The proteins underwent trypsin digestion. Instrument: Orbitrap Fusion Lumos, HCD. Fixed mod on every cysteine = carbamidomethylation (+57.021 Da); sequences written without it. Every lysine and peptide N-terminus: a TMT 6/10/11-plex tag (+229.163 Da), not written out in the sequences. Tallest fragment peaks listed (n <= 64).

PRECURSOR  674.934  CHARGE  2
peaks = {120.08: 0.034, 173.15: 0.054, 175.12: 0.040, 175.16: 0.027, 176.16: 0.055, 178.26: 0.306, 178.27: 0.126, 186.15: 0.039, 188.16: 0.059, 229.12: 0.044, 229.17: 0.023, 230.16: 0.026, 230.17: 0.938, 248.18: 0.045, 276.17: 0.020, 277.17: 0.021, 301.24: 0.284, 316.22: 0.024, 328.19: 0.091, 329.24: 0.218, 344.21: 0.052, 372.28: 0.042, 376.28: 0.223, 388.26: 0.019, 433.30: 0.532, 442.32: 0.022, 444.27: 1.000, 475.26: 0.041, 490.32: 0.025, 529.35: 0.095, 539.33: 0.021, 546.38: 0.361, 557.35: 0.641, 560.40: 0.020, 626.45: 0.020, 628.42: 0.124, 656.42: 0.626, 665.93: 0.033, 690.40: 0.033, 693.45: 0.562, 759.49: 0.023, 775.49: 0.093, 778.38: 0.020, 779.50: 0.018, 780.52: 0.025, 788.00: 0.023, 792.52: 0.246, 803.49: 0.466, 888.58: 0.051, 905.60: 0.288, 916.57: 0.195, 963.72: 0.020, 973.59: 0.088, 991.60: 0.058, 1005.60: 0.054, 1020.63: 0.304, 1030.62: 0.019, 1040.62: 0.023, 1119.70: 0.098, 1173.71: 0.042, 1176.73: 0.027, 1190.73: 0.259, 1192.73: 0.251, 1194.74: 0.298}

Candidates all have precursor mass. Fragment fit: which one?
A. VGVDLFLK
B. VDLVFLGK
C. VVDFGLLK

B fits best. Per candidate, the matched b and y ions number 4 for A, 14 for B and 5 for C.

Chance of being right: 99%
Ions assigned:
  120.08 imm. F
  229.12 int(DL)
  230.17 tag ion
  301.24 a1
  328.19 int(DLV)
  329.24 b1
  376.28 y1
  433.30 y2
  444.27 b2
  475.26 int(DLVF)
  529.35 a3
  539.33 b3-H2O
  546.38 y3
  557.35 b3
  628.42 a4
  656.42 b4
  665.93 parent-H2O²⁺
  693.45 y4
  775.49 y5-NH3
  792.52 y5
  803.49 b5
  888.58 y6-NH3
  905.60 y6
  916.57 b6
  973.59 b7
  1020.63 y7